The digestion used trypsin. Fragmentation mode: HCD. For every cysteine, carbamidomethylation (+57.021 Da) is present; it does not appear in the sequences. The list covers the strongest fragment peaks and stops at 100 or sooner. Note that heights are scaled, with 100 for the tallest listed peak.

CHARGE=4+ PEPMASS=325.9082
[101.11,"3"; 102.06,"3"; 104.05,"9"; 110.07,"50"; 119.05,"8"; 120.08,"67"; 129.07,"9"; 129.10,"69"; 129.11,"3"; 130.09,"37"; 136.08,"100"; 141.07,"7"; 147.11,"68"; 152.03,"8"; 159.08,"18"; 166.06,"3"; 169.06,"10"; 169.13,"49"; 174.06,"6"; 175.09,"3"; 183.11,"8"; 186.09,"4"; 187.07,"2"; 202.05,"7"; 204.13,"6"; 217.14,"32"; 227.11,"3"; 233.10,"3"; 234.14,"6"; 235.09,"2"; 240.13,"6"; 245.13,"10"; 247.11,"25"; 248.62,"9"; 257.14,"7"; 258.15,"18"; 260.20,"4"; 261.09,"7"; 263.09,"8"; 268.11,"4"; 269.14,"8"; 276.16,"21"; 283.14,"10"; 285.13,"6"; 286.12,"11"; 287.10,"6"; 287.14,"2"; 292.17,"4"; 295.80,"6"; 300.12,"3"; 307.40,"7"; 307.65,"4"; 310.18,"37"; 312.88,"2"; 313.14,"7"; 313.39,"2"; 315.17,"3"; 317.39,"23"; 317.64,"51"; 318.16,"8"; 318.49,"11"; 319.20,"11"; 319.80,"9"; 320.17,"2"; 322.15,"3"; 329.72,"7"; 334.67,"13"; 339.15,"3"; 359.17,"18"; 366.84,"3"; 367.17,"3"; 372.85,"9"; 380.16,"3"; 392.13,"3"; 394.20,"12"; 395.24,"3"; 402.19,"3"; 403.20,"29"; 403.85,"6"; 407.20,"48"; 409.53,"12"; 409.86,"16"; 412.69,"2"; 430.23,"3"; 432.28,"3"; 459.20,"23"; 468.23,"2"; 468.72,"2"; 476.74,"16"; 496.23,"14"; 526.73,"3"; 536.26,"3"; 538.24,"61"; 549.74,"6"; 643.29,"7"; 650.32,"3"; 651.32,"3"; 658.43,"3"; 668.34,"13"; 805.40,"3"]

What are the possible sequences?
GQYFHSRDYK
Confidence: 0.99

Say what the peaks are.
mz,ion
101.11,immonium K
110.07,immonium H
120.08,immonium F
129.10,y1-H2O
129.11,immonium R
130.09,y1-NH3
136.08,immonium Y
147.11,y1
169.06,b2-NH3
186.09,b2
257.14,int(FH-CO)
269.14,y6 3+
285.13,int(FH)
292.17,y2-H2O
310.18,y2
318.16,y7 3+
334.67,y5 2+
359.17,int(SRD)
394.20,y6-H2O 2+
403.20,y6 2+
407.20,y3-H2O
468.23,y7-NH3 2+
476.74,y7 2+
496.23,int(HSRD)
650.32,y5-H2O
668.34,y5
805.40,y6

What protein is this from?
Flavin-containing monooxygenase 5 (FMO5, P49326), residues 169 to 178.